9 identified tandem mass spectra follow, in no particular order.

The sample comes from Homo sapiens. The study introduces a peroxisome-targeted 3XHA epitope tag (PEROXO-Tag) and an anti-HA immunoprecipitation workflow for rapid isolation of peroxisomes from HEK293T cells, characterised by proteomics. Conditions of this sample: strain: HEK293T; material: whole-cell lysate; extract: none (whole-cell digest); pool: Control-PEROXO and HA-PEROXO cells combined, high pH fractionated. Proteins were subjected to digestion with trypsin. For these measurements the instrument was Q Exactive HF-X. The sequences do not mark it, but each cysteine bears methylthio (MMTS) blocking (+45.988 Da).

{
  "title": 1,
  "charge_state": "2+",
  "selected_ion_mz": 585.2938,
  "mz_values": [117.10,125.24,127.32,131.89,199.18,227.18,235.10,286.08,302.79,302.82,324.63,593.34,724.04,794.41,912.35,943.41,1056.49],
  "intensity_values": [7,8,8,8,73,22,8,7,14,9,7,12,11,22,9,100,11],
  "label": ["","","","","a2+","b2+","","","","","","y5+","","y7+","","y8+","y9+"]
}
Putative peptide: LLCSNSAFLR, fairly high

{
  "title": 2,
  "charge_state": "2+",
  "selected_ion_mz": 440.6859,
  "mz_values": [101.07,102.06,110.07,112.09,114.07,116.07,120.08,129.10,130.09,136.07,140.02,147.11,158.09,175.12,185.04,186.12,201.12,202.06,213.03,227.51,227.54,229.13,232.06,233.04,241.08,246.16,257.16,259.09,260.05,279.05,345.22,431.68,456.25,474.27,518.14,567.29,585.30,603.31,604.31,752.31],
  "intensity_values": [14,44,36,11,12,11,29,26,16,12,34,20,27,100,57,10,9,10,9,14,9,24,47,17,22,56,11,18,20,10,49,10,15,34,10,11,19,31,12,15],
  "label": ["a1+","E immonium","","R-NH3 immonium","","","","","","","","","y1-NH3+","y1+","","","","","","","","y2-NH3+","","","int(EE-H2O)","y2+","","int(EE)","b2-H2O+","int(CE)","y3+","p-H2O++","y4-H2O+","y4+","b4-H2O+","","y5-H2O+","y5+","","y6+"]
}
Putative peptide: QCEEVAR, high

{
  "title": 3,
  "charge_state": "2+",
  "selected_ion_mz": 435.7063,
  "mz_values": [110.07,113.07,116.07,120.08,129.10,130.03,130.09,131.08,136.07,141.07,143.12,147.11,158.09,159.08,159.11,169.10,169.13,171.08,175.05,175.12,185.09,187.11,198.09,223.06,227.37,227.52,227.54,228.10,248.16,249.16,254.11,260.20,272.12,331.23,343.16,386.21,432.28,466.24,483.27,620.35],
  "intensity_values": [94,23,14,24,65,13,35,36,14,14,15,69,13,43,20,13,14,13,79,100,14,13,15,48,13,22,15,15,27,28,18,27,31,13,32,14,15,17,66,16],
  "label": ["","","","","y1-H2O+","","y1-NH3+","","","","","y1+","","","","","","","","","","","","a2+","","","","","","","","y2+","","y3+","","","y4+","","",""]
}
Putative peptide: TCSTTALK, high

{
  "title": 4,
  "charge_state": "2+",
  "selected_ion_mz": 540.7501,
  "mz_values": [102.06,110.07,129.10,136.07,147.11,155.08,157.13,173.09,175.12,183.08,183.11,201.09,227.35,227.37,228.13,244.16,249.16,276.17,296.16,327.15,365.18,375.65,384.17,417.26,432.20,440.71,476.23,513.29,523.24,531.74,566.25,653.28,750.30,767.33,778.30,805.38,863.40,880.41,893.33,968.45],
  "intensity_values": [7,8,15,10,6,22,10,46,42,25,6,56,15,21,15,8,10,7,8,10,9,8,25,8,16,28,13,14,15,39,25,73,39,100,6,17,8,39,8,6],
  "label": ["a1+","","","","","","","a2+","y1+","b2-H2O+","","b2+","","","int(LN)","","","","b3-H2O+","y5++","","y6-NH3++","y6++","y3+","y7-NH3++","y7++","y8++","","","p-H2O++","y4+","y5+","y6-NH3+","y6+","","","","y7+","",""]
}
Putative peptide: EALNSCNKR, high

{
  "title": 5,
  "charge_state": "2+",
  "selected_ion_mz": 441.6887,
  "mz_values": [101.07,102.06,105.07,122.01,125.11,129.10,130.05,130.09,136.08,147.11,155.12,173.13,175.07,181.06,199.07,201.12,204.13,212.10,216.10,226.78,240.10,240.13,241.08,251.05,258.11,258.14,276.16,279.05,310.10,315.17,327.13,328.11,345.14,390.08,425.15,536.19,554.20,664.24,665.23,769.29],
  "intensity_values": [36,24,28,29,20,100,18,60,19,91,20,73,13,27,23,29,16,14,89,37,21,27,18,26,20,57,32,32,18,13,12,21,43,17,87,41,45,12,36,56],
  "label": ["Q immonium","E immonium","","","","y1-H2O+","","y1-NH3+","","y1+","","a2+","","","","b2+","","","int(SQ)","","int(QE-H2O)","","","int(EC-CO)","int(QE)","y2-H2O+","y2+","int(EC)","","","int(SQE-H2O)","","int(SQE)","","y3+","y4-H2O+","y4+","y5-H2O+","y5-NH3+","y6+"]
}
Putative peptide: LSQECEK, high

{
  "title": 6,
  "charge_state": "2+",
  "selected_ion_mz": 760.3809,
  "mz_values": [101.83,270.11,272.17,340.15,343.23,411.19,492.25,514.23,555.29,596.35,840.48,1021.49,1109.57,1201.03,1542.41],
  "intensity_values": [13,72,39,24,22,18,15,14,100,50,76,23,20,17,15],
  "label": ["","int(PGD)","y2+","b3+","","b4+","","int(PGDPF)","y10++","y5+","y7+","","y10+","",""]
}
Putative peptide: (-17.03)-QIDAPGDPFPLNPR, fairly high

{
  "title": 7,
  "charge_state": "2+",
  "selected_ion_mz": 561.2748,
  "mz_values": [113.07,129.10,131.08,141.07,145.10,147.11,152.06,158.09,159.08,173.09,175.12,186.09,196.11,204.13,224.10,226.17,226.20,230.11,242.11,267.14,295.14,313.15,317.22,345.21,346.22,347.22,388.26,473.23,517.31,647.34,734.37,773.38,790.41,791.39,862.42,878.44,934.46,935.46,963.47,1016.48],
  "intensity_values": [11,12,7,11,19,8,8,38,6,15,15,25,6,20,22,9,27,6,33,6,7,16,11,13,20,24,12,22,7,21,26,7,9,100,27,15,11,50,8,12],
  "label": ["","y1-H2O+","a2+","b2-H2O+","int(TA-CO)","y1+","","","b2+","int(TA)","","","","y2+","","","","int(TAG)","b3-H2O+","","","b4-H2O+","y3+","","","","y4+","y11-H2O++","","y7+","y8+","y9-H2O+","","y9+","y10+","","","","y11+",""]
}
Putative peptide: GTTAGSSGDALGK, high

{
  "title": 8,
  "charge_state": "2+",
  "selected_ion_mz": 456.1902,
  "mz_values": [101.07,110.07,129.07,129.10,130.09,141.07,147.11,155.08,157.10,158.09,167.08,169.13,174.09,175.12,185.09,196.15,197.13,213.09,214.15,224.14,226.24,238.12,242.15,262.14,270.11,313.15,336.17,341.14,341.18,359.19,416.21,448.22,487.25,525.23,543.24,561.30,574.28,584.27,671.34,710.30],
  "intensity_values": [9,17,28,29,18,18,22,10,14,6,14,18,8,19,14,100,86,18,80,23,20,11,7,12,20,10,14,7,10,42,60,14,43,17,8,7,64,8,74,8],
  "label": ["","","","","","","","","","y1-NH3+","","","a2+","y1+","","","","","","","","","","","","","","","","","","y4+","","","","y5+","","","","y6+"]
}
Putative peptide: NSCISGER, fairly high

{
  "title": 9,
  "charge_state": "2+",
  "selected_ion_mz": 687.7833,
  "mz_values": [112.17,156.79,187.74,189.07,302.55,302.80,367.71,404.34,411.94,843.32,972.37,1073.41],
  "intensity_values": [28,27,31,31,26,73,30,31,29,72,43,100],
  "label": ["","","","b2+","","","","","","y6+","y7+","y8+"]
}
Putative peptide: MGITEYNNQCR, fairly high